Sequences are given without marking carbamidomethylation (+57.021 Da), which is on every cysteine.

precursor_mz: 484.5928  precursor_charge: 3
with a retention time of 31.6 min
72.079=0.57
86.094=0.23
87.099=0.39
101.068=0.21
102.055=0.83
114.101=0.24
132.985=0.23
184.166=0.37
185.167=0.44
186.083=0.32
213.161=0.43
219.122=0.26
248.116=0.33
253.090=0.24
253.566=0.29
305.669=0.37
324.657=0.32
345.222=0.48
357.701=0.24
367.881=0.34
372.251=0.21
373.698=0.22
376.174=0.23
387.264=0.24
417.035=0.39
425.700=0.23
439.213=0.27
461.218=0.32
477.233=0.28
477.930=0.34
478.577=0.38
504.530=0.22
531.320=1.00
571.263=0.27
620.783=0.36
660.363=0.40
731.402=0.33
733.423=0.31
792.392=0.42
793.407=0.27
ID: VLGHDAQAESVAVR (prob. 90%)
Mods: none
Chemical formula: C61H102N20O21
Bond coverage: 5 of 13
Taxon: Haloferax mediterranei
Observed mass: 1450.757 Da
Residues the ladder does not order: V1-L2, G3-Q7, S10-V11, A12-R14
Explained peaks:
531.32	y5
102.06	imm. E
72.08	imm. V
345.22	y3
185.17	a2
213.16	b2
792.39	b8
660.36	y6
478.58	p-H2O 3+
731.40	y7
461.22	b9 2+
86.09	imm. L/I

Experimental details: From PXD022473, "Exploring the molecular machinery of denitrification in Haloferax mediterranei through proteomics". This sample is of Haloferax mediterranei ATCC 33500 origin. The digestion used trypsin. Ions fragmented via CID.